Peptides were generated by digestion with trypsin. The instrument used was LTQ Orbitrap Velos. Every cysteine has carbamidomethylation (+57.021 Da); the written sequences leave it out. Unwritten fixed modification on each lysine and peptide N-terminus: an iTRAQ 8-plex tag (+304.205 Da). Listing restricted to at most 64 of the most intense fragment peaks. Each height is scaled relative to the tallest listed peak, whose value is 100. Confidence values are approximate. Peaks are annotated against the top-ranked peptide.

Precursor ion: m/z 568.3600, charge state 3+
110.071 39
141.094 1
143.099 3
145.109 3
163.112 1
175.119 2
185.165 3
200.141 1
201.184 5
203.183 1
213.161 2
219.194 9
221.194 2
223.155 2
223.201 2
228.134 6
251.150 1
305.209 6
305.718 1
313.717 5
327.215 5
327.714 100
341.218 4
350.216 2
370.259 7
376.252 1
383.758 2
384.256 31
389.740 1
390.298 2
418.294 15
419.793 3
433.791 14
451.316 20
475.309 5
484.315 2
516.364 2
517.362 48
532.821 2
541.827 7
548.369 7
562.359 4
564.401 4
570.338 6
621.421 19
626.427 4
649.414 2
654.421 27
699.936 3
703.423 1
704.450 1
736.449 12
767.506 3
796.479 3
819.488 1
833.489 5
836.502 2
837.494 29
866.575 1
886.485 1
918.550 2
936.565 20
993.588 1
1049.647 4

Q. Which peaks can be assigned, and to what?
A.
451.316  y1
564.401  y2
621.421  y3
736.449  y4
837.494  y5
936.565  y6
1049.647  y7
418.294  b1
517.362  b2
654.421  b3
327.714  b3++
767.506  b4
384.256  b4++
866.575  b5
433.791  b5++
484.315  b6++
541.827  b7++
570.338  b8++
819.488  y5-H2O
918.550  y6-H2O
475.309  b6-H2O++
532.821  b7-H2O++
390.298  a1
626.427  a3
562.359  precursor-H2O+++
185.165  IV-CO internal
213.161  IV internal
223.155  HI-CO internal
251.150  HI internal
350.216  VHI internal
110.071  H immonium
305.209  whole tag

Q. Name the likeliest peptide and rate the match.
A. IVHIVTDGLK
Probability: 99%
Other possibilities: none in contention

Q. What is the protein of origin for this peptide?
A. AP-2 complex subunit alpha (AP1alpha, B7FY75), residues 934 to 943.

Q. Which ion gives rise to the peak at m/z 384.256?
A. The peak at m/z 384.256 is the ion b4++, which here means the first 4 residues (IVHI), charge 2+.